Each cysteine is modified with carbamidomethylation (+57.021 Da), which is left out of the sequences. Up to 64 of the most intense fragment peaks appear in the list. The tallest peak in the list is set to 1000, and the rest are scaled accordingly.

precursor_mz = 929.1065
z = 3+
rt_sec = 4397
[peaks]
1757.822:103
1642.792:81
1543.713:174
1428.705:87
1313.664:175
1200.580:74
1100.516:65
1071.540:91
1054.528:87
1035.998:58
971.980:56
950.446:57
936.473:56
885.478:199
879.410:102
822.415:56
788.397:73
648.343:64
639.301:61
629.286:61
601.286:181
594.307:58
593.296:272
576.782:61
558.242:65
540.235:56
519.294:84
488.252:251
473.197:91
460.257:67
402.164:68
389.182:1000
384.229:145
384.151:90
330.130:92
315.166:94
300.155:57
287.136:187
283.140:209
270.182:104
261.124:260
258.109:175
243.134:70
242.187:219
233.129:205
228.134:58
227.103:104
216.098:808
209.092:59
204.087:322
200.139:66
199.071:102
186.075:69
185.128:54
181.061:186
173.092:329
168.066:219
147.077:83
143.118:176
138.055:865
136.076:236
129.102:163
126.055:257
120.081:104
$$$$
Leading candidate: SQADALEEALDVDDLEADRKPEDLQ [0.99]
PTMs: none
Precursor error: +1.4 ppm
Share of listed intensity explained: 33%
Bond coverage: 16 of 24
Precursor neutral mass: 2784.298 Da
Order not shown by the fragments: S1-Q2, E8-L10, A17-D18, R19-K20, P21-L24
Fragment ions:
147.077	y1
199.071	b2-NH3
216.098	b2
243.134	y2-NH3
258.109	int(ADA)
287.136	b3
300.155	int(DAL)
330.130	int(EEA)
384.151	b4-H2O
402.164	b4
473.197	b5
601.286	y5
648.343	y11-H2O²⁺
879.410	y15²⁺
885.478	y7
1035.998	y18²⁺
1054.528	y9-NH3
1071.540	y9
1100.516	y19²⁺
1200.580	y10
1313.664	y11
1428.705	y12
1543.713	y13
1642.792	y14
1757.822	y15

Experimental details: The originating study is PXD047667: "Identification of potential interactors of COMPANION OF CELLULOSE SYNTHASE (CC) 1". The sample derives from Arabidopsis thaliana. Sample details: material: seedlings; time: 10 days growth; medium: liquid half-strength Murashige and Skoog with 1% sucrose; extract: microsomal fraction, anti-GFP immunoprecipitation. The protease here was trypsin. Instrument and fragmentation method: Q Exactive HF, HCD.